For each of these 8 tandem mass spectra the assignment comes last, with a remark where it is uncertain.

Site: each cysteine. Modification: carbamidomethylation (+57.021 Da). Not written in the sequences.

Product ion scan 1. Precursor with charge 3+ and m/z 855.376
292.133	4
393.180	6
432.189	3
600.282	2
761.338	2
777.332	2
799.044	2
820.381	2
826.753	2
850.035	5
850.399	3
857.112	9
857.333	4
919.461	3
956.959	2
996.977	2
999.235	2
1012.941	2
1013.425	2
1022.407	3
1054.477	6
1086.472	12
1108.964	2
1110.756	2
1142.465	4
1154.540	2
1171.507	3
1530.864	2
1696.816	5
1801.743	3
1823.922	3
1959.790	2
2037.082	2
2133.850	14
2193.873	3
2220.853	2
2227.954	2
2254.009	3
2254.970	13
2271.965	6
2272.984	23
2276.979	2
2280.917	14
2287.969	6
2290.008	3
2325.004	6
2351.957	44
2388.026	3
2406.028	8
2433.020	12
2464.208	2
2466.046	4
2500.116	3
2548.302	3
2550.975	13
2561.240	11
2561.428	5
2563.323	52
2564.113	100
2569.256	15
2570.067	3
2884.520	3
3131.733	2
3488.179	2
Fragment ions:
292.133  y_2
393.180  y_3
2133.850  y_17
2280.917  y_18
2351.957  y_19
1012.941  b_17++
1086.472  b_18++
2272.984  b_19
2433.020  b_20
2287.969  y_19-CH4SO
2254.970  b_19-H2O
2564.113  precursor
Rank 1: VIAFWM[Oxidation]EHSHDQEHGGFFTCL - low, 55%

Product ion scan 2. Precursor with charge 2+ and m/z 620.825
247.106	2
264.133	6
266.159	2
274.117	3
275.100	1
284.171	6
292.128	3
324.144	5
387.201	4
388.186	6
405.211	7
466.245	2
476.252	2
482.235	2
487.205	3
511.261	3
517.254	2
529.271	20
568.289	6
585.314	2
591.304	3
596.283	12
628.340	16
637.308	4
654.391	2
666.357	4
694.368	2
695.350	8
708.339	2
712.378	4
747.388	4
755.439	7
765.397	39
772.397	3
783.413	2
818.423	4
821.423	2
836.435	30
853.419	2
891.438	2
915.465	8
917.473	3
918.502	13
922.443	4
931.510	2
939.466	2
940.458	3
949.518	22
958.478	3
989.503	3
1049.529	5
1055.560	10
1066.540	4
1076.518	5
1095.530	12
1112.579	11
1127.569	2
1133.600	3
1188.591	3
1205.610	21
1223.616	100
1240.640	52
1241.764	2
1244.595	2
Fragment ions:
284.171  y_2
529.271  y_5
628.340  y_6
765.397  y_7
836.435  y_8
949.518  y_9
1112.579  y_10
292.128  b_2
405.211  b_3
476.252  b_4
712.378  b_6
783.413  b_7
266.159  y_2-H2O
511.261  y_5-H2O
747.388  y_7-H2O
818.423  y_8-H2O
931.510  y_9-H2O
274.117  b_2-H2O
275.100  b_2-NH3
387.201  b_3-H2O
388.186  b_3-NH3
596.283  b_5-NH3
694.368  b_6-H2O
695.350  b_6-NH3
853.419  b_8-NH3
939.466  b_9-H2O
940.458  b_9-NH3
1076.518  b_10-H2O
264.133  a_2
1240.640  precursor
Rank 1: QYLAHVASSHK - high, 99%
Molecular formula: C55H85N17O16
Bonds covered: 8 of 10
Cleavage: one end was not made by the enzyme

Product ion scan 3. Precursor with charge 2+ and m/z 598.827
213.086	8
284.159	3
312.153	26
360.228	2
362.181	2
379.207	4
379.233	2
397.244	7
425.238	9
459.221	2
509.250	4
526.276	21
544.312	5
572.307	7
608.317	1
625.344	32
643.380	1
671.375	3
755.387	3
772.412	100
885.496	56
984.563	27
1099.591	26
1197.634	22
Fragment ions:
379.207  y_3
526.276  y_4
625.344  y_5
772.412  y_6
885.496  y_7
984.563  y_8
1099.591  y_9
213.086  b_2
312.153  b_3
425.238  b_4
572.307  b_5
671.375  b_6
362.181  y_3-NH3
509.250  y_4-NH3
608.317  y_5-NH3
755.387  y_6-NH3
284.159  a_3
397.244  a_4
544.312  a_5
643.380  a_6
360.228  int(VIF)
Rank 1: PDVIFVFGFR - high, 99%
Molecular formula: C60H85N13O13
Bonds covered: 7 of 9
Cleavage: one end was not made by the enzyme

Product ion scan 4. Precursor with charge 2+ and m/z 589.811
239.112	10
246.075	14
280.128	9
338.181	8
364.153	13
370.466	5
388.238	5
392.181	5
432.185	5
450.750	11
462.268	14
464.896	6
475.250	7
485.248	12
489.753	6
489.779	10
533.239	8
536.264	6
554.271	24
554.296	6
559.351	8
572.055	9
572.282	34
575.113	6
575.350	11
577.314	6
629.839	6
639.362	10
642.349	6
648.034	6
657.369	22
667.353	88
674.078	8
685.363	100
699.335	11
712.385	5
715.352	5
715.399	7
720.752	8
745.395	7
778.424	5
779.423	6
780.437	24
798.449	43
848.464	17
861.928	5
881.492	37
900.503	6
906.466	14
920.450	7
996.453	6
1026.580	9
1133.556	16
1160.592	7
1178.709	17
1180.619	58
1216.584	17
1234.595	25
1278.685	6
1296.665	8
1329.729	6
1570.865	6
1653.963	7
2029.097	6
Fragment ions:
280.128  y_2
239.112  b_2
338.181  b_3
485.248  b_4
572.282  b_5
685.363  b_6
798.449  b_7
554.271  b_5-H2O
667.353  b_6-H2O
780.437  b_7-H2O
881.492  b_8-H2O
657.369  a_6
Rank 1: HTVFSIITNF - high, 99%
Molecular formula: C56H83N13O15
Bonds covered: 7 of 9
Cleavage: one end was not made by the enzyme

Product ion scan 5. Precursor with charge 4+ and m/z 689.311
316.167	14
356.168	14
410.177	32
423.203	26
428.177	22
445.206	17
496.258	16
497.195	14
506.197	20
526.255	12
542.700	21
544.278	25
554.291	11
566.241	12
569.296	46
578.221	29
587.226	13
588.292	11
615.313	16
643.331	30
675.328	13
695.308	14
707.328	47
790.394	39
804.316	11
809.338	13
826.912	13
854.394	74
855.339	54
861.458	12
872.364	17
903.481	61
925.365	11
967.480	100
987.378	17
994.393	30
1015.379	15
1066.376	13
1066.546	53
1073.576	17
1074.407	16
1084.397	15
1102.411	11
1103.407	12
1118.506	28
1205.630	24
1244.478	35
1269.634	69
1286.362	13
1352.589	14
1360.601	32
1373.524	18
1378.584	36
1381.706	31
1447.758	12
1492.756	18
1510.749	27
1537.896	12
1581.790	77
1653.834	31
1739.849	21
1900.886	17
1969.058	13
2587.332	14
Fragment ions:
423.203  y_3
707.328  y_5
854.394  y_6
967.480  y_7
1066.546  y_8
569.296  y_9++
1381.706  y_11
1510.749  y_12
1581.790  y_13
826.912  y_14++
1739.849  y_15
410.177  b_5
695.308  b_8
855.339  b_9
428.177  b_9++
1015.379  b_10
1102.411  b_11
587.226  b_12++
1244.478  b_13
1373.524  b_14
496.258  y_4-CH4SO
643.331  y_5-CH4SO
790.394  y_6-CH4SO
903.481  y_7-CH4SO
1492.756  y_12-H2O
1084.397  b_11-H2O
542.700  b_11-H2O++
578.221  b_12-H2O++
987.378  a_10
1074.407  a_11
316.167  int(IMA)
1103.407  b_11 13C
Rank 1: AGSGHPTSCCSAAEIMAVLFFHTM[Oxidation]R - high, 99%
Molecular formula: C116H180N34O36S4
Bonds covered: 14 of 24
Cleavage: one end was not made by the enzyme

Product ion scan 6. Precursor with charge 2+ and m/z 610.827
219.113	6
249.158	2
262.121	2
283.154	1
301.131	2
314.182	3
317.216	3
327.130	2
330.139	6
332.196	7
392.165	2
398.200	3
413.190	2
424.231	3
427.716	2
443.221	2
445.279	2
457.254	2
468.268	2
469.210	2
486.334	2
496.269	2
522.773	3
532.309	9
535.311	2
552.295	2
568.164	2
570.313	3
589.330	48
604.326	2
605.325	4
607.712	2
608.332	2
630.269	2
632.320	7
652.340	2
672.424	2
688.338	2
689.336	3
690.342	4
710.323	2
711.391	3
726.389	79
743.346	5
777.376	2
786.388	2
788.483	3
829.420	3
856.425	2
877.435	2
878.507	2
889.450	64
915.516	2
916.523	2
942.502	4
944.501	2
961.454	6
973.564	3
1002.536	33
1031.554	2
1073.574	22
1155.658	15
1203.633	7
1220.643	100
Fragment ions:
317.216  y_3
445.279  y_4
532.309  y_5
589.330  y_6
726.389  y_7
889.450  y_8
1002.536  y_9
1073.574  y_10
219.113  b_2
332.196  b_3
632.320  b_5
689.336  b_6
961.454  b_9
314.182  b_3-H2O
604.326  a_5
1220.643  precursor
301.131  int(YH)
330.139  int(GSQG)
Rank 1: FAIYHGSQGLK - high, 99%
Molecular formula: C57H85N15O15
Bonds covered: 9 of 10
Cleavage: one end was not made by the enzyme

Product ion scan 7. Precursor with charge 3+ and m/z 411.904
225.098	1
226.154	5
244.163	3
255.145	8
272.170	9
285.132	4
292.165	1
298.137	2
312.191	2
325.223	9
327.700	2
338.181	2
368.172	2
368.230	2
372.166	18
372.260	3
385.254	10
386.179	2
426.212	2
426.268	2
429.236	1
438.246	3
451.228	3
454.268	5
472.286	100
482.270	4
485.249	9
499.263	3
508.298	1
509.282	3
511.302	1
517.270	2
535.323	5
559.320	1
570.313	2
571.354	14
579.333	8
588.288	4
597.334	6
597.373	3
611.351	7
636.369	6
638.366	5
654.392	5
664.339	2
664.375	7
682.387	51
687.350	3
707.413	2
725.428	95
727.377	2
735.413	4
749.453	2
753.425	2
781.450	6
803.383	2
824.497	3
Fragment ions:
244.163  y_2
372.260  y_3
535.323  y_4
636.369  y_5
749.453  y_6
225.098  b_2
372.166  b_3
485.249  b_4
226.154  y_2-H2O
Rank 1: SHFLLTYKPK - fairly high, 90%
Molecular formula: C60H92N14O14
Bonds covered: 7 of 9
Cleavage: one end was not made by the enzyme

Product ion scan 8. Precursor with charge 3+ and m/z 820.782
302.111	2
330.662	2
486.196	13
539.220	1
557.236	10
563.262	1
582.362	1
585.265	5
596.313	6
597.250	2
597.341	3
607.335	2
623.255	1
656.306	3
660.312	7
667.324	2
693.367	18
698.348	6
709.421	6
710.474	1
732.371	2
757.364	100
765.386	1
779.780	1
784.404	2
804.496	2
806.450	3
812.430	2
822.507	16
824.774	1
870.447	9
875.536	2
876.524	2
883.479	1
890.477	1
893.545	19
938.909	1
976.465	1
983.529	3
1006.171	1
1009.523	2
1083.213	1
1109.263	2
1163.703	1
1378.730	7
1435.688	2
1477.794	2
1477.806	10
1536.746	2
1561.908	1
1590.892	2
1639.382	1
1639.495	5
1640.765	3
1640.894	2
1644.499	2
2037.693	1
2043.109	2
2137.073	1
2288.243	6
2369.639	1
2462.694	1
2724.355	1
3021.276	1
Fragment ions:
563.262  y_5
660.312  y_6
330.662  y_6++
757.364  y_7
870.447  y_8
983.529  y_9
784.404  y_14++
709.421  b_7
822.507  b_8
893.545  b_9
1378.730  b_13
1477.806  b_14
1590.892  b_15
596.313  y_6-CH4SO
693.367  y_7-CH4SO
806.450  y_8-CH4SO
804.496  b_8-H2O
875.536  b_9-H2O
876.524  b_9-NH3
302.111  int(WD)
486.196  int(PSWD)
585.265  int(PSWDV)
698.348  int(PSWDVL)
Rank 1: PSLGLQLLAPSWDVLIPPGSPM[Oxidation]R - medium, 80%

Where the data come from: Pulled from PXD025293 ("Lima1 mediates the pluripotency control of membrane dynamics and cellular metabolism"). Origin (species): Mus musculus. The study examines the role of Lima1 in mouse embryos and pluripotent stem cells, including its control by the naive pluripotency circuit and its function in membrane blebbing and mitochondrial energetics. This proteomics dataset identifies potential Lima1 interactors by proximity-dependent biotinylation followed by enrichment of biotinylated peptides. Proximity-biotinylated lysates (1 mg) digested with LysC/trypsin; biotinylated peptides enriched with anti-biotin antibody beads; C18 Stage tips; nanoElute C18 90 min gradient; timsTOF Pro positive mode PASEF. For digestion, trypsin was used. Measured on timsTOF Pro. Where isotope peaks gave a fragment's charge, it was converted to its singly charged m/z.